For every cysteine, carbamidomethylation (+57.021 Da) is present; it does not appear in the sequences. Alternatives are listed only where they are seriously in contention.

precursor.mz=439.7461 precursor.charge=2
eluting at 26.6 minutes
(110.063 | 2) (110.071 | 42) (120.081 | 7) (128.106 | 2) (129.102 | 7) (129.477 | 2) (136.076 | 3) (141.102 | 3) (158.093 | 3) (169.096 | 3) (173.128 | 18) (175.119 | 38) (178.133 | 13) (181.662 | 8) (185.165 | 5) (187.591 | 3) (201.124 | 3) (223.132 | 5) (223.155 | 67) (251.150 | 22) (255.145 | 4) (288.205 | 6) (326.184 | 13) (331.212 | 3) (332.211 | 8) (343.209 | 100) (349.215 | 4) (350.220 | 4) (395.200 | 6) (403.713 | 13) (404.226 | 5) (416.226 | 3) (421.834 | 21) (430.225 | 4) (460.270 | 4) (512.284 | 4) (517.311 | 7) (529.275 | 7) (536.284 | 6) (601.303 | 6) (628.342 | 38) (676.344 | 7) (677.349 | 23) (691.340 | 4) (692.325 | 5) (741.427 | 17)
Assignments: y(1) +R 175.12; y(3) +PA 343.21; y(5) +AD 529.28; y(6) +V 628.34; y(7) +I 741.43; b(2) +HI 251.15; b(3) +V 350.22; b(5) +AD 536.28; y(1)-NH3 158.09; y(3)-NH3 326.18; b(3)-H2O 332.21; a(2) 223.16; int(PA-CO) 141.10; int(PA) 169.10; immonium H 110.07
Match: HIVADPAR - 0.99
Chemical formula: C38H63N13O11 | Mass error: +0.7 ppm | Intensity explained: 65% | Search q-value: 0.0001 | From protein: Probable UDP-glucose 4-epimerase GalE3 (Galactowaldenase) (UDP-galactose 4-epimerase) (Uridine diphosphate galactose 4-epimerase) (Uridine diphospho-galactose 4-epimerase) (galE3, L7N670) | Location: 313-320 | Measured neutral mass: 877.478 Da | Stretches of unproven order: A4-D5, P6-A7

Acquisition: Derived from Mycobacterium tuberculosis H37Rv. Digestion enzyme: trypsin. The peptides were measured on Orbitrap Eclipse.